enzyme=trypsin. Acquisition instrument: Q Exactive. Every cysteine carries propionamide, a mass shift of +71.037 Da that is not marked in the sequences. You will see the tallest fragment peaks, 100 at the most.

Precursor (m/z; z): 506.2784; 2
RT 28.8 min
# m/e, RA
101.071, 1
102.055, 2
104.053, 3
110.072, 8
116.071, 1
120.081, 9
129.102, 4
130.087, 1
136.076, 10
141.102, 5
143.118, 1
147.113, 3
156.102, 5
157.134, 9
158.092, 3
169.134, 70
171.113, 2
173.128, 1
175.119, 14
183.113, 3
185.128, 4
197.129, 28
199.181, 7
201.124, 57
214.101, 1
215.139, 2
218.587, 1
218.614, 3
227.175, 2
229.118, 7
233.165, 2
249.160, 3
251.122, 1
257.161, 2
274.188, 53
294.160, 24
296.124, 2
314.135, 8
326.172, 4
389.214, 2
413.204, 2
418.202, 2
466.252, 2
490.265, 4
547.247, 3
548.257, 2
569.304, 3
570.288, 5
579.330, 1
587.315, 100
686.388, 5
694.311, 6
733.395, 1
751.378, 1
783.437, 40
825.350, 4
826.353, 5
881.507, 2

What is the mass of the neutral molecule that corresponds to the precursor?
M = (m/z − 1.00728) × 2 = 1010.542 Da.

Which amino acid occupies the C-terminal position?
R, arginine.

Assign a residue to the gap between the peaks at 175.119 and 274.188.
It works out to 99.069, which fits valine (V) (residue mass 99.068).

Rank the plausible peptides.
DIPVPTDVR
Estimated probability: 99%

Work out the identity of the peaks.
158.092 = y1-NH3 | 169.134 = int PV-CO | 175.119 = y1 | 197.129 = int PV | 201.124 = a2 | 229.118 = b2 | 257.161 = y2-NH3 | 274.188 = y2 | 294.160 = y5^2 | 296.124 = int PTD-H2O | 314.135 = int PTD | 326.172 = b3 | 389.214 = y3 | 413.204 = int VPTD | 490.265 = y4 | 569.304 = y5-H2O | 570.288 = y5-NH3 | 587.315 = y5 | 686.388 = y6 | 783.437 = y7

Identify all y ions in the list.
y1, y2, y3, y4, y5, y6 and y7.

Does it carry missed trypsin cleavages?
None.

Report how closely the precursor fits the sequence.
Against the calculated m/z of 506.2771, the error is +2.6 ppm.